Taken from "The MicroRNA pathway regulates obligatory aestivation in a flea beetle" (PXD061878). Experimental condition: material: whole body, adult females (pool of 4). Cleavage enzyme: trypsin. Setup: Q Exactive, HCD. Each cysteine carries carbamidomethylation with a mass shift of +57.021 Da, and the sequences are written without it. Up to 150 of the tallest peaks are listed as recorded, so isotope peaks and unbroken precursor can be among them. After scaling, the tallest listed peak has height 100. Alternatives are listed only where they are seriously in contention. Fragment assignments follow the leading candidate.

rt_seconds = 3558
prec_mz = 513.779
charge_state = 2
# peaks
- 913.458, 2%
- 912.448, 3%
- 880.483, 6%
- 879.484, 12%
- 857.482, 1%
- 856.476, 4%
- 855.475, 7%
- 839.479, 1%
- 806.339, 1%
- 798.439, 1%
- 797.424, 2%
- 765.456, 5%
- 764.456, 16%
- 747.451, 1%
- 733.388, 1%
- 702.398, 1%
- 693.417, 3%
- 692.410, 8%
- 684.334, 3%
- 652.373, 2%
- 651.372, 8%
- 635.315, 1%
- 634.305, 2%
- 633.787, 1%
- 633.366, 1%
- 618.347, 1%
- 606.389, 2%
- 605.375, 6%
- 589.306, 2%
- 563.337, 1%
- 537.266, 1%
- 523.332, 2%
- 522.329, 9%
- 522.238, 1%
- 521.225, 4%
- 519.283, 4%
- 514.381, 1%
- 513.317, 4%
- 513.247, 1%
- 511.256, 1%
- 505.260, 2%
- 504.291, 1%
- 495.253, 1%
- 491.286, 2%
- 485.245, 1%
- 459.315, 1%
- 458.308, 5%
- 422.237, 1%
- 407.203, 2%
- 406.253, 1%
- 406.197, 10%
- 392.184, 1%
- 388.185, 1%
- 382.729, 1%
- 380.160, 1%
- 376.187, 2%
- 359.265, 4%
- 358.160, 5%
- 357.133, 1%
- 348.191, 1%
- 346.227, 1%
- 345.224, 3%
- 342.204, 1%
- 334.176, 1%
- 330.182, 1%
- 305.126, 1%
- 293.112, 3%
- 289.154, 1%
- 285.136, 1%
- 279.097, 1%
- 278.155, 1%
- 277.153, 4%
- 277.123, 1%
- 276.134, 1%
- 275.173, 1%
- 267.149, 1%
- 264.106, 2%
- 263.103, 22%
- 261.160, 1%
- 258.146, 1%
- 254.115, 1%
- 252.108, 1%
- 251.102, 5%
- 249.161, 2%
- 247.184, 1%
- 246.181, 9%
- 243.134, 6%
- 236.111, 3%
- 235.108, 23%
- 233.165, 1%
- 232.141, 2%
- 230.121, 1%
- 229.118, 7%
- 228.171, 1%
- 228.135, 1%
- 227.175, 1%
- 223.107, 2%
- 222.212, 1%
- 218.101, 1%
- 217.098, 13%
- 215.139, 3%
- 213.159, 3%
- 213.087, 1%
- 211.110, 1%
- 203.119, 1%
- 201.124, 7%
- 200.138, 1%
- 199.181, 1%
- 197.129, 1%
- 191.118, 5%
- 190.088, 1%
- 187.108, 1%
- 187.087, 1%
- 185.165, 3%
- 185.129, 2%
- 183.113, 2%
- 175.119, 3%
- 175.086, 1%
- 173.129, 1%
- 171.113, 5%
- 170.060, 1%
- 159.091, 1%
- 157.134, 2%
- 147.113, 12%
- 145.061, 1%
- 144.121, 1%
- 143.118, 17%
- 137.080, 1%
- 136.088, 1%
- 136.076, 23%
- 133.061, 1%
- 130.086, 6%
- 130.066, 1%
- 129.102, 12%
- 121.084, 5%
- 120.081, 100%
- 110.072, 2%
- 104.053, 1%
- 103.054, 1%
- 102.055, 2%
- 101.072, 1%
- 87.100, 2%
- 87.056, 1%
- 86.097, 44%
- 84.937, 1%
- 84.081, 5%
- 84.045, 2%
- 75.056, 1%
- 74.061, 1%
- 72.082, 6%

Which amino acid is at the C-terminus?
Lysine, symbol K.

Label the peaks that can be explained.
147.113 (y1 +K) | 246.181 (y2 +V) | 359.265 (y3 +L) | 522.329 (y4 +Y) | 651.372 (y5 +E) | 764.456 (y6 +L) | 382.729 (y6^2+) | 879.484 (y7 +D) | 263.103 (b2 +FD) | 376.187 (b3 +L) | 129.102 (y1-H2O) | 130.086 (y1-NH3) | 228.171 (y2-H2O) | 633.366 (y5-H2O) | 235.108 (a2) | 348.191 (a3) | 185.165 (int(LV-CO)) | 201.124 (int(DL-CO)) | 213.159 (int(LV)) | 215.139 (int(LE-CO)) | 229.118 (int(DL)) | 243.134 (int(LE)) | 249.161 (int(YL-CO)) | 277.153 (int(YL)) | 293.112 (int(EY)) | 358.160 (int(DLE)) | 388.185 (int(LEY-H2O)) | 406.197 (int(LEY)) | 519.283 (int(LEYL)) | 521.225 (int(DLEY)) | 72.082 (imm. V) | 84.045 (imm. E-H2O) | 84.081 (imm. K-NH3) | 86.097 (imm. L/I) | 102.055 (imm. E) | 120.081 (imm. F) | 136.076 (imm. Y) | 87.100 (imm. L/I M+1) | 121.084 (imm. F M+1) | 137.080 (imm. Y M+1) | 230.121 (int(DL) M+1) | 236.111 (a2 M+1) | 247.184 (y2 M+1) | 264.106 (b2 M+1) | 278.155 (int(YL) M+1) | 407.203 (int(LEY) M+1) | 523.332 (y4 M+1) | 652.373 (y5 M+1) | 765.456 (y6 M+1) | 880.483 (y7 M+1)

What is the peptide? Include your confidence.
FDLEYLVK (confidence 99%)